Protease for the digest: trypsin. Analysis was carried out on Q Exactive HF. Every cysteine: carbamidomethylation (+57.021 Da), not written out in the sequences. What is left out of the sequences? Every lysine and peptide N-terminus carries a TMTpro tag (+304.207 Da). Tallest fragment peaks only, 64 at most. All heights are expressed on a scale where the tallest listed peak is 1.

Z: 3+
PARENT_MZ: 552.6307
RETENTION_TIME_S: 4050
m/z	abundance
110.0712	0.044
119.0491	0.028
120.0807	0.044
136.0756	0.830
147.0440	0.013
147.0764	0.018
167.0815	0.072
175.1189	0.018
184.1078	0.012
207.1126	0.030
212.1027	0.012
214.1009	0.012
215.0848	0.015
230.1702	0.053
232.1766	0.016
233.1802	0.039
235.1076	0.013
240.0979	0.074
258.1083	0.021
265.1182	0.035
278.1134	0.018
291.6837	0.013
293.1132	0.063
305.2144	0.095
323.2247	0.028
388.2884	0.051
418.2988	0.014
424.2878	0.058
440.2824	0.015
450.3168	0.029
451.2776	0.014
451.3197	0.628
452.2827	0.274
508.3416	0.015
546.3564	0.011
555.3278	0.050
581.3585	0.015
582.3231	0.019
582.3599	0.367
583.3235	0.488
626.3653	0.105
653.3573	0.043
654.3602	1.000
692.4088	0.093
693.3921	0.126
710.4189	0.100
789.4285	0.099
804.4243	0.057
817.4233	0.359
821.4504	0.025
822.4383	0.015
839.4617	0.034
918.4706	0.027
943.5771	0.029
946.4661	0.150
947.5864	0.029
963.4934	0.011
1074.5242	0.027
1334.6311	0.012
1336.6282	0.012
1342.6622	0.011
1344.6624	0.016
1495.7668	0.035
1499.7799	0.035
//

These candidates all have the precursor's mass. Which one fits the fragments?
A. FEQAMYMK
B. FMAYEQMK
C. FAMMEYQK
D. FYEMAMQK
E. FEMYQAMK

FMAYEQMK, candidate B.

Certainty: 99%
Fragment matches: 654.3602 [b3], 136.0756 [immonium Y], 451.3197 [y1], 583.3235 [b2], 582.3599 [y2], 817.4233 [b4], 452.2827 [b1], 946.4661 [b5], 693.3921 [y3-17], 626.3653 [a3], 710.4189 [y3], 789.4285 [a4], 305.2144 [cleaved tag], 692.4088 [y3-18], 240.0979 [int EQ-18], 293.1132 [int YE], 424.2878 [a1], 555.3278 [a2], 120.0807 [immonium F], 265.1182 [int YE-28], 839.4617 [y4], 207.1126 [int AY-28], 918.4706 [a5], 1074.5242 [b6], 821.4504 [y4-18], 258.1083 [int EQ], 822.4383 [y4-17], 235.1076 [int AY], 291.6837 [y2^2]